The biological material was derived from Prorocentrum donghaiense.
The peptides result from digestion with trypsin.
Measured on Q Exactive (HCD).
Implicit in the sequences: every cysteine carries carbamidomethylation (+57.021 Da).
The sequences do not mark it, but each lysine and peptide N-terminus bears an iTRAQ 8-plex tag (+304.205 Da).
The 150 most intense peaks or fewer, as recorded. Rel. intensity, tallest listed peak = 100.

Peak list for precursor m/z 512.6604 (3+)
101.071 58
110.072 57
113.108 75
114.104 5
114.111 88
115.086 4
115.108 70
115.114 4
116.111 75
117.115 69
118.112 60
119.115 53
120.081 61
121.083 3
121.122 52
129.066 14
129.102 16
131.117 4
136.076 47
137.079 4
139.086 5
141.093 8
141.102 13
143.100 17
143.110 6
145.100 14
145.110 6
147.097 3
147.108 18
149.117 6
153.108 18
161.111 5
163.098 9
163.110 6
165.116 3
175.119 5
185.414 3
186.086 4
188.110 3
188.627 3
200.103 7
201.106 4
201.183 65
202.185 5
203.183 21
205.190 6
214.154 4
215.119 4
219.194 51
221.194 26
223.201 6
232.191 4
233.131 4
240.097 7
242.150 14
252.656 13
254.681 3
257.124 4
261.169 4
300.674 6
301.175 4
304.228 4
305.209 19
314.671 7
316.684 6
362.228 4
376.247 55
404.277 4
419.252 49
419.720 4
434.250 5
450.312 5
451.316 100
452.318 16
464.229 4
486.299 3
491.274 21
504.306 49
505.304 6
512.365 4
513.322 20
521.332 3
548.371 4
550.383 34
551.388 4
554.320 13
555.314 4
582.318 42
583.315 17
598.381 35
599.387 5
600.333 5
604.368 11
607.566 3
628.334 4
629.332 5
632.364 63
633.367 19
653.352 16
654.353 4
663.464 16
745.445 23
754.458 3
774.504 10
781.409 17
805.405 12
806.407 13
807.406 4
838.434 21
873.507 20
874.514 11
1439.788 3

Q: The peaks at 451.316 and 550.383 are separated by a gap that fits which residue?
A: gap=99.067; residue=valine (V); residue mass=99.068

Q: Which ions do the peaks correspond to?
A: immonium Q (101.071), tag reporter (113.108), tag reporter (114.104), tag reporter (114.111), tag reporter (115.108), tag reporter (115.114), tag reporter (116.111), tag reporter (117.115), tag reporter (118.112), tag reporter (119.115), tag reporter (121.122), intact tag (305.209), b1 (376.247), y1 (451.316), y1 13C (452.318), b2-H2O (486.299), b2 (504.306), y2 (550.383), y2 13C (551.388), a3 (604.368), b3 (632.364), b3 13C (633.367), y3 (663.464), b4 (745.445), y4-NH3 (774.504), b5 (873.507), b5 13C (874.514)

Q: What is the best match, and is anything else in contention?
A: AQQLQIVK (very strong)

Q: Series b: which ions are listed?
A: b1, b2, b3, b4 and b5.

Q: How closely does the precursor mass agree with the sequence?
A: Since the calculated m/z is 512.6625, the error works out to -4.1 ppm.

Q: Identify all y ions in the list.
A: y1, y2 and y3.